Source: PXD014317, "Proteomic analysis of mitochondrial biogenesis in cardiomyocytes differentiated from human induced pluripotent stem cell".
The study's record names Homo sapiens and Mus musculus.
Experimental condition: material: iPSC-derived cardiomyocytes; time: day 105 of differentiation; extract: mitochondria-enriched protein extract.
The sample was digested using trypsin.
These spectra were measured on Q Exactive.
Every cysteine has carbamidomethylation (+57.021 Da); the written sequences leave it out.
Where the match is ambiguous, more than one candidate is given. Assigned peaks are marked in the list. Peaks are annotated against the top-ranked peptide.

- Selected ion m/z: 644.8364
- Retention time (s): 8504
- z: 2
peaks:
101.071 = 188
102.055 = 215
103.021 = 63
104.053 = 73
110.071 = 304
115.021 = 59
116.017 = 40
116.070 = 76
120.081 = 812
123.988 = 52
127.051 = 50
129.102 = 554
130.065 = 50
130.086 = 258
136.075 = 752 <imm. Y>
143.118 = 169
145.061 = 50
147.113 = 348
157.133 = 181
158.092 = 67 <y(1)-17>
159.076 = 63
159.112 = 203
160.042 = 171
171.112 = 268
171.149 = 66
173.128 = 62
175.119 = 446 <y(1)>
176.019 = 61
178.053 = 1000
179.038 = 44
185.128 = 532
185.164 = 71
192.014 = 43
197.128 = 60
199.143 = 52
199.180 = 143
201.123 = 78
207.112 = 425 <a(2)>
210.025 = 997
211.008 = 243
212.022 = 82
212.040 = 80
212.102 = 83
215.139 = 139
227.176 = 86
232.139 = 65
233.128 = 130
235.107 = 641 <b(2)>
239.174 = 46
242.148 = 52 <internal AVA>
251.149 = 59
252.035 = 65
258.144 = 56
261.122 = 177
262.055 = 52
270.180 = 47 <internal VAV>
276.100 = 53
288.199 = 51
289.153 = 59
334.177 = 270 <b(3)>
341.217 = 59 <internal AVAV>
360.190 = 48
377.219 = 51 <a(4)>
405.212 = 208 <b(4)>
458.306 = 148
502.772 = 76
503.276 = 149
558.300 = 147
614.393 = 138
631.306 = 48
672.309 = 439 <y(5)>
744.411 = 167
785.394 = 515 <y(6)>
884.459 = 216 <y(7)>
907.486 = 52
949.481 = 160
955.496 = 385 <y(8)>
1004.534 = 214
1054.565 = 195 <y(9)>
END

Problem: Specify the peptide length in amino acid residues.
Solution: The peptide is 11 residues long.

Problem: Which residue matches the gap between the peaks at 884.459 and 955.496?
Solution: The difference is 71.037, which corresponds to alanine (A), residue mass 71.037.

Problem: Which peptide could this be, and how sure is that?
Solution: YAVAVLGYYNR (0.99)